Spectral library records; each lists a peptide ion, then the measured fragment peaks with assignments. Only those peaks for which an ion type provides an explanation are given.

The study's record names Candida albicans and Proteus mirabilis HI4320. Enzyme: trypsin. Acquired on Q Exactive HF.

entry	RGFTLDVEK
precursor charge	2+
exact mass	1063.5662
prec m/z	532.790
120.081   3 <F immonium>;
129.102   34 <y1-H2O>;
130.086   30 <y1-NH3>;
147.113   28 <y1>;
187.108   2 <internal-DV-CO>;
197.102   2 <b2-NH3>;
201.124   4 <internal-LD-CO>;
215.102   2 <internal-DV>;
229.119   4 <internal-LD>;
258.144   23 <y2-H2O>;
276.155   10 <y2>;
333.199   2 <a3>;
375.224   6 <y3>;
444.236   2 <b4-H2O>;
462.246   10 <b4>;
490.248   2 <y4>;
547.333   4 <a5>;
558.306   2 <b5-NH3>;
575.326   10 <b5>;
673.328   16 <b6-NH3>;
690.355   100 <b6>;
761.424   2 <a7>;
789.422   12 <b7>;
890.469   13 <y8-H2O>;
918.472   7 <b8>
//
Estimated confidence: 0.99

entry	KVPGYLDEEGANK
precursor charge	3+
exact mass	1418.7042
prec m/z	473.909
129.102   100 <y1-H2O>;
130.086   35 <y1-NH3>;
136.075   31 <Y immonium>;
147.113   60 <y1>;
244.129   7 <y2-NH3>;
261.155   16 <y2>;
332.194   5 <y3>;
389.214   18 <y4>;
517.310   9 <a5>;
518.251   9 <y5>;
528.281   6 <b5-NH3>;
545.305   9 <b5>;
647.301   7 <y6>;
658.387   8 <b6>;
762.326   8 <y7>
//
Estimated confidence: 0.99